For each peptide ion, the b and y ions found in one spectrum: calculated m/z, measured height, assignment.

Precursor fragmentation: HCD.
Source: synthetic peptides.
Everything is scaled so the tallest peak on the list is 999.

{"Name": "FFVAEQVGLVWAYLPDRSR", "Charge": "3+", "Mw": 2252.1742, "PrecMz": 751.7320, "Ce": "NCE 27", "mz": [295.144, 394.213, 418.252, 465.250, 582.301, 594.292, 631.836, 688.378, 716.888, 722.351, 766.423, 821.419, 830.452, 894.973, 930.492, 980.026, 1053.560], "RelativeIntensity": [490, 140, 40, 40, 50, 20, 40, 40, 400, 20, 240, 30, 320, 430, 999, 789, 60], "ion": ["b2", "b3", "y3", "b4", "y9(2+)", "b5", "y10(2+)", "y11(2+)", "y12(2+)", "b6", "y13(2+)", "b7", "y14(2+)", "y15(2+)", "y16(2+)", "y17(2+)", "y18(2+)"]}

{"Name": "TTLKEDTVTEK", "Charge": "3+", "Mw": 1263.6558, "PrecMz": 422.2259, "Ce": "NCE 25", "mz": [147.113, 189.105, 203.103, 238.639, 276.155, 289.163, 344.679, 377.203, 395.203, 475.245, 476.271, 531.787, 577.319, 582.311, 688.351, 692.346, 789.399, 821.389, 949.484], "RelativeIntensity": [160, 20, 330, 40, 70, 20, 30, 549, 30, 420, 190, 999, 100, 599, 50, 70, 100, 260, 60], "ion": ["y1", "y3(2+)", "b2", "y4(2+)", "y2", "y5(2+)", "b6(2+)", "y3", "b7(2+)", "y8(2+)", "y4", "y9(2+)", "y5", "y10(2+)", "b6", "y6", "b7", "y7", "y8"]}

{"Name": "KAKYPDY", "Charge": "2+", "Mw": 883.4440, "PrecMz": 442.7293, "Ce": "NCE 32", "mz": [182.081, 200.139, 294.679, 297.108, 328.234, 352.192, 394.161, 491.298, 557.224, 588.350, 685.319, 703.377, 756.356], "RelativeIntensity": [430, 240, 40, 220, 80, 160, 999, 150, 280, 30, 110, 140, 260], "ion": ["y1", "b2", "b5(2+)", "y2", "b3", "b6(2+)", "y3", "b4", "y4", "b5", "y5", "b6", "y6"]}

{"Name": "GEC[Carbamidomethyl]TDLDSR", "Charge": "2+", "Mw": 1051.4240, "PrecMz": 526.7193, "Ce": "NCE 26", "mz": [175.119, 187.071, 262.151, 347.102, 377.178, 433.687, 448.150, 490.262, 498.209, 563.177, 605.289, 676.261, 706.337, 791.288, 866.367], "RelativeIntensity": [30, 410, 460, 250, 210, 999, 20, 210, 20, 20, 509, 20, 819, 20, 819], "ion": ["y1", "b2", "y2", "b3", "y3", "y7(2+)", "b4", "y4", "y8(2+)", "b5", "y5", "b6", "y6", "b7", "y7"]}

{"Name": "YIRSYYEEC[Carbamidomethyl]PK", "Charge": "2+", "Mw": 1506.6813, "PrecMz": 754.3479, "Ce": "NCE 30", "mz": [147.113, 244.166, 277.155, 404.196, 433.256, 488.232, 520.288, 533.239, 552.753, 616.274, 632.769, 662.281, 672.816, 683.351, 825.345, 846.414, 975.457, 988.408, 1075.440, 1104.500, 1264.530], "RelativeIntensity": [100, 999, 40, 290, 70, 20, 20, 150, 40, 40, 20, 60, 20, 50, 60, 130, 340, 50, 140, 699, 809], "ion": ["y1", "y2", "b2", "y3", "b3", "b7(2+)", "b4", "y4", "b8(2+)", "y9(2+)", "b9(2+)", "y5", "y10(2+)", "b5", "y6", "b6", "b7", "y7", "y8", "b8", "b9"]}

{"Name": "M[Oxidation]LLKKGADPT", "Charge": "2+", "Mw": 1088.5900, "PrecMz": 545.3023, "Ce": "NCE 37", "mz": [120.066, 217.118, 261.127, 332.145, 374.211, 415.243, 437.247, 471.785, 485.773, 588.299, 630.401, 687.422, 716.394, 758.459, 829.478, 873.486, 942.562], "RelativeIntensity": [30, 999, 180, 40, 180, 20, 70, 20, 20, 90, 30, 20, 140, 80, 170, 180, 20], "ion": ["y1", "y2", "b2", "y3", "b3", "y8(2+)", "b8(2+)", "y9(2+)", "b9(2+)", "y6", "b5", "b6", "y7", "b7", "y8", "b8", "y9"]}